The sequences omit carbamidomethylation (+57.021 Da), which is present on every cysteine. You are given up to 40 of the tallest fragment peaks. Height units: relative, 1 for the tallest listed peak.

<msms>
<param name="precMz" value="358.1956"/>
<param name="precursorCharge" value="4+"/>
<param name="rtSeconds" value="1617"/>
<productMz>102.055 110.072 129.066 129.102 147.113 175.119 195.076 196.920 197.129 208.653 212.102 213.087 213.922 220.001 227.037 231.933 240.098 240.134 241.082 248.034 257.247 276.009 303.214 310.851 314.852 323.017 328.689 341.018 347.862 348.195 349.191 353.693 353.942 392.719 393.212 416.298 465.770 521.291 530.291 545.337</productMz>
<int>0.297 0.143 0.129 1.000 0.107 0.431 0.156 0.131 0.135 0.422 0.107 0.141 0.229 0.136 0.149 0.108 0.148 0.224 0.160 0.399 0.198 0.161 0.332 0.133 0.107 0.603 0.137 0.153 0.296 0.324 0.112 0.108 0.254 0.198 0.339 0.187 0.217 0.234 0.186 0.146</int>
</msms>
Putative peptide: QELEKQEELKR
Confidence: 99%
Calculated monoisotopic mass: 1428.7573 Da | Explained intensity: 43% | Protein match: Cullin-associated NEDD8-dissociated protein 2 (Cand2, Q6ZQ73) | Location: 1168-1178 | Taxon: Mus musculus | Observed mass: 1428.753 Da | Stretches of unproven order: Q1-L3, K5-E7
Peak labels: 102.055 [imm(E)] | 175.119 [y1] | 208.653 [y3(2+)] | 240.098 [b2-H2O] | 241.082 [b2-NH3] | 303.214 [y2] | 310.851 [y7(3+)] | 328.689 [y5-H2O(2+)] | 353.693 [p-H2O(4+)] | 353.942 [p-NH3(4+)] | 392.719 [y6-H2O(2+)] | 393.212 [y6-NH3(2+)] | 416.298 [y3] | 465.770 [y7(2+)] | 521.291 [y8-H2O(2+)] | 530.291 [y8(2+)] | 545.337 [y4]

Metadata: The sample was sourced from Mus musculus. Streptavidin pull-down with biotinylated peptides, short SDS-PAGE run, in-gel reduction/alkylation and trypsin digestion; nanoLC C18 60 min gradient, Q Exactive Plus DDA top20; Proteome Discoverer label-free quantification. Experimental condition: strain: E14 mouse embryonic stem cells; material: cell lysate; genotype: stable expression of human PADI4; extract: cyclic peptide pull-down. Cleavage enzyme: trypsin. Note that fragmentation was by HCD.